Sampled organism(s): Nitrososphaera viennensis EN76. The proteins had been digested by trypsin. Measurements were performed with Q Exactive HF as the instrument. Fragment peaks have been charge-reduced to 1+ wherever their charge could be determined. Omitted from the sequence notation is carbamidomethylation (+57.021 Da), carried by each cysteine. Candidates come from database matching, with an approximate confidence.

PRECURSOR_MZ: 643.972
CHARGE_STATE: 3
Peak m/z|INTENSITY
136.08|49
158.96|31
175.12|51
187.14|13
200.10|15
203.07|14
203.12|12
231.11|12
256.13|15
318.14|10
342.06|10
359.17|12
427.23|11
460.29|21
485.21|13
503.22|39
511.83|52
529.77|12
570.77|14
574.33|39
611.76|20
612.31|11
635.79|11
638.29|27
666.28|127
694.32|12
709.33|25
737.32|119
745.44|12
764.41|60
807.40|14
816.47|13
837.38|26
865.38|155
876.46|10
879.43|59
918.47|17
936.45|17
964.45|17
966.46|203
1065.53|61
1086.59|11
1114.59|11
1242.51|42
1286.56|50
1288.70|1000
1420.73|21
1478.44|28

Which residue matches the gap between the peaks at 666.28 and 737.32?
The match is alanine (A): gap 71.04, residue mass 71.04.

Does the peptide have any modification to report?
Yes, it is modified: oxidation to kynurenine on W12.

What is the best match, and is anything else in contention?
RSDGSYAQVSDW[+3.9949]NATLR
Reliability: 0.90

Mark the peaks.
136.08 (imm. Y) | 175.12 (y1) | 200.10 (internal AQ) | 203.07 (internal SD) | 359.17 (b3) | 460.29 (y4) | 485.21 (b5-18) | 503.22 (b5) | 574.33 (y5) | 638.29 (a6) | 666.28 (b6) | 709.33 (a7) | 737.32 (b7) | 764.41 (y6) | 837.38 (a8) | 865.38 (b8) | 879.43 (y7) | 936.45 (a9) | 964.45 (b9) | 966.46 (y8) | 1065.53 (y9)

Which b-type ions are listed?
b3, b5, b6, b7, b8 and b9.

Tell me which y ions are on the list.
y1, y4, y5, y6, y7, y8 and y9.

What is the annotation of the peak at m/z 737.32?
For m/z 737.32, the assignment is b7: the first 7 residues (RSDGSYA), charge 1+.